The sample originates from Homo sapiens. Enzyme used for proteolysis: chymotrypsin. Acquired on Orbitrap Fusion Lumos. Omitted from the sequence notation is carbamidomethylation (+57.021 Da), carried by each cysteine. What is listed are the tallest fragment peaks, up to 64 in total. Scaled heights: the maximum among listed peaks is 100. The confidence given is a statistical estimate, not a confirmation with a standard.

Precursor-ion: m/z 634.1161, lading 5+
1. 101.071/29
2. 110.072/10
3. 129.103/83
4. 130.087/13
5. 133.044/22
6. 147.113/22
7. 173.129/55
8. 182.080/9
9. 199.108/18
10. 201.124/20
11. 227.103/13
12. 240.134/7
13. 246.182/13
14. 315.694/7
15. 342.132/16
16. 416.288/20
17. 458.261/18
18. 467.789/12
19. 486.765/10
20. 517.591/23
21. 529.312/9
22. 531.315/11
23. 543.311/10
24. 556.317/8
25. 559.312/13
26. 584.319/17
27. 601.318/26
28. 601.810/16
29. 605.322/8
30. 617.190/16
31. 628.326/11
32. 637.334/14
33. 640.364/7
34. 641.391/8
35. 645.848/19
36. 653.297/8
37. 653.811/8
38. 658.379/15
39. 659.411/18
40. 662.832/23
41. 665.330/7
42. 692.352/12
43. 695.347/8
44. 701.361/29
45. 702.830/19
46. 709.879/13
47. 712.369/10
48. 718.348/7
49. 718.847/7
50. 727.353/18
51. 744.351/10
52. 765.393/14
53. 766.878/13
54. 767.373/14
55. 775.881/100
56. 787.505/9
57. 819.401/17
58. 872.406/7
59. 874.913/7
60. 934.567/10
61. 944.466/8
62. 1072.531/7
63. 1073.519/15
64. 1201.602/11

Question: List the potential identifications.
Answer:
  TVKETVCPRTTQQSPEDCDFKKDGLVK 0.99

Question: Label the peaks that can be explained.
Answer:
147.113: y1
246.182: y2
416.288: y4
531.315: y5
659.411: y6
787.505: y7
934.567: y8
467.789: y8^2
605.322: y10^2
662.832: y11^2
727.353: y12^2
775.881: y13^2
517.591: y13^3
819.401: y14^2
201.124: b2
458.261: b4
559.312: b5
658.379: b6
637.334: b11^2
701.361: b12^2
765.393: b13^2
129.103: y1-18
130.087: y1-17
718.348: y12-18^2
718.847: y12-17^2
766.878: y13-18^2
767.373: y13-17^2
874.913: y15-17^2
640.364: b6-18
628.326: b11-18^2
692.352: b12-18^2
173.129: a2
199.108: int PE-28
227.103: int PE
342.132: int PED
584.319: int PRTTQ
617.190: int PEDCD
101.071: imm(Q)
133.044: imm(C(cam))

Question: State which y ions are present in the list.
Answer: y1, y2, y4, y5, y6, y7, y8, y10, y11, y12, y13 and y14.

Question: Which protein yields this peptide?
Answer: Cathelicidin antimicrobial peptide (CAMP, P49913), residues 80 to 106.